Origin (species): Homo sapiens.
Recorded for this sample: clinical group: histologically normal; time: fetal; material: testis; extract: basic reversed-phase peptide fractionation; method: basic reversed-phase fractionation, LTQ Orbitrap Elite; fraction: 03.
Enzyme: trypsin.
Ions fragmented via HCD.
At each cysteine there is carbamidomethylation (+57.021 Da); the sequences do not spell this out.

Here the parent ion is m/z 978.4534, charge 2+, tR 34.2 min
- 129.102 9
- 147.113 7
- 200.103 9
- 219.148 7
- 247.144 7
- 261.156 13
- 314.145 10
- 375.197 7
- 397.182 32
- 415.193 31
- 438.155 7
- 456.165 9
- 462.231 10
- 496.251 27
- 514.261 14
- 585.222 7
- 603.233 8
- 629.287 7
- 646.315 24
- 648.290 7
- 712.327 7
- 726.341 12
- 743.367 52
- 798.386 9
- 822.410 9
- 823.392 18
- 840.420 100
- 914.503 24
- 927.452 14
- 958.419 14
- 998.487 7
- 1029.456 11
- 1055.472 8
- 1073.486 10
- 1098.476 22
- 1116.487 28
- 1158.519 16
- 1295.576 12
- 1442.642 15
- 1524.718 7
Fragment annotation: 840.420: y8 | 743.367: y7 | 397.182: b4-H2O | 415.193: b4 | 1116.487: b10 | 496.251: b5-H2O | 646.315: y6 | 1098.476: b10-H2O | 823.392: y8-NH3 | 1158.519: y11 | 1442.642: y13 | 927.452: y9 | 958.419: b8 | 514.261: b5 | 261.156: y2 | 726.341: y7-NH3 | 1295.576: y12 | 1029.456: b9 | 314.145: b3 | 462.231: y4 | 822.410: y8-H2O | 798.386: b7 | 129.102: y1-H2O | 200.103: b2 | 456.165: HCAS internal | 375.197: y3 | 147.113: y1 | 998.487: y10 | 648.290: y12++ | 247.144: VF internal | 629.287: y6-NH3 | 219.148: VF-CO internal
Interpretation: [Carbamyl]-GVNTVFHCASPPPSSNNK
Chance of being right: 99%
Error: -1.7 ppm
Bond coverage: 15 of 17
Source protein: Sterol-4-alpha-carboxylate 3-dehydrogenase, decarboxylating (NSDHL, Q15738)
Protein's organism: Homo sapiens
Precursor neutral mass: 1954.892 Da